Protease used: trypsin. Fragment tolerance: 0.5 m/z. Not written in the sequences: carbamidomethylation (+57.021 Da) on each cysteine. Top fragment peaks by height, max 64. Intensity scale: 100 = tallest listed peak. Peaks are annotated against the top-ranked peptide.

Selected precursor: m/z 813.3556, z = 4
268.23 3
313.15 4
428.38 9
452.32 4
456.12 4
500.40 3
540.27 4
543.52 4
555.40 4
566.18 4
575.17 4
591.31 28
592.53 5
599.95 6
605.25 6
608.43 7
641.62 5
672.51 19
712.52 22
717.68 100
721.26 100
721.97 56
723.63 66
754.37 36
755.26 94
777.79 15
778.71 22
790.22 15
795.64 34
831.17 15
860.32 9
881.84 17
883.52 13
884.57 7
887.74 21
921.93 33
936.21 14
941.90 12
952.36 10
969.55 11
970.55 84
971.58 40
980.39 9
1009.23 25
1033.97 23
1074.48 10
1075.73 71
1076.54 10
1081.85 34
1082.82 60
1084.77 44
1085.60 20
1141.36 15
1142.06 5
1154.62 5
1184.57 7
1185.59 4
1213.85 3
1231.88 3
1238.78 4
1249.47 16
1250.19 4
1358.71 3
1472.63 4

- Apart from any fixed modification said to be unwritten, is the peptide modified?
  Yes - a heavy SILAC label on K5 and a heavy SILAC label on R26.

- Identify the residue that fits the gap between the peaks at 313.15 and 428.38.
  Measured gap 115.23 versus residue mass 115.03: a match to aspartate (D).

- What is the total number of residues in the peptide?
  Length: 26 residues.

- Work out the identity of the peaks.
  y2 +QR(+10) 313.15
y3 +D 428.38
y4 +Y 591.31
y5 +Y 754.37
y6 +E 883.52
y7 +S 970.55
y20^2 1250.19
b10^2 608.43
b11^2 +Q 672.51
b14^2 +MAD 831.17
b17^2 +YDQ 1033.97
b18^2 +T 1084.77
b18^3 723.63
b19^2 +I 1141.36
b20^3 +S 790.22
b21^2 +E 1249.47
b22^3 +Y 887.74
b23^3 +Y 941.90
b24^3 +D 980.39
y7-18 952.36
b5-18 605.25
b18-18^2 1075.73
y6 M+1 884.57
y7 M+1 971.58

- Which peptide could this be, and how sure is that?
  YHADK(+8)ETQYAQMADYDQTISEYYDQR(+10) 99%

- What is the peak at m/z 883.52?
  Peak at m/z 883.52, assigned y6: the last 6 residues (EYYDQR), charge 1+.

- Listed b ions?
  b10, b11, b14, b17, b18, b19, b20, b21, b22, b23 and b24.

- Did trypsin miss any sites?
  Zero.

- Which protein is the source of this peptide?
  NADPH-dependent oxidoreductase (nfrA, Q99WJ6), residues 189 to 214.